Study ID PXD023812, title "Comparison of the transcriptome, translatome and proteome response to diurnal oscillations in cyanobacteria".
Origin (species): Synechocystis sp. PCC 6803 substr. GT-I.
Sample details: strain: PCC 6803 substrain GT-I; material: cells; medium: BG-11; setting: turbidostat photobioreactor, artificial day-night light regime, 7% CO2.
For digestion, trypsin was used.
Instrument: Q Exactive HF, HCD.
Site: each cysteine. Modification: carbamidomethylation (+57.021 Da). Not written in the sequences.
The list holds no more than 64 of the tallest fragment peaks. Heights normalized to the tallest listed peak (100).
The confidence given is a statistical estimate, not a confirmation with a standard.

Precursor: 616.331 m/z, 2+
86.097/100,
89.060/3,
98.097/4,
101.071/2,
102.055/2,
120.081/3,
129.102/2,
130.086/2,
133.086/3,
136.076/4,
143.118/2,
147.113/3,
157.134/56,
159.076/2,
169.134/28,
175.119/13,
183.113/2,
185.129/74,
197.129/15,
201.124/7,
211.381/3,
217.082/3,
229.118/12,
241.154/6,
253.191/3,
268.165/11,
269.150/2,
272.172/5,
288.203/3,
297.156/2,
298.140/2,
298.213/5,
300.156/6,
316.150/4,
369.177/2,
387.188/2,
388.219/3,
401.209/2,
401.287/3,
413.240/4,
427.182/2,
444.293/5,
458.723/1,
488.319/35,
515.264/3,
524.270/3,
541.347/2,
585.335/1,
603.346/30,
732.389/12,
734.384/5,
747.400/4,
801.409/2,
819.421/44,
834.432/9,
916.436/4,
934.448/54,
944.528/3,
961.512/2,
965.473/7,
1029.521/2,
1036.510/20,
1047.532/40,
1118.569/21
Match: IALDSEN(deam)SLIR
Estimated confidence: 0.99
Share of listed intensity explained: 77% | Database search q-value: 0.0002 | Precursor neutral mass: 1230.647 Da
Peak identities: [(86.097, "immonium L/I"), (102.055, "immonium E"), (157.134, "a2"), (175.119, "y1"), (183.113, "internal-SL-H2O"), (185.129, "b2"), (201.124, "internal-SL"), (217.082, "internal-SE"), (229.118, "internal-LD"), (288.203, "y2"), (298.140, "internal-LDS-H2O"), (298.213, "b3"), (300.156, "internal-ALD"), (316.150, "internal-LDS"), (387.188, "internal-ALDS"), (401.209, "y7-H2O 2+"), (401.287, "y3"), (413.240, "b4"), (458.723, "y8-H2O 2+"), (488.319, "y4"), (515.264, "y9-H2O 2+"), (524.270, "y9 2+"), (585.335, "y5-H2O"), (603.346, "y5"), (732.389, "y6"), (801.409, "y7-H2O"), (819.421, "y7"), (916.436, "y8-H2O"), (934.448, "y8"), (1029.521, "y9-H2O"), (1047.532, "y9"), (1118.569, "y10")]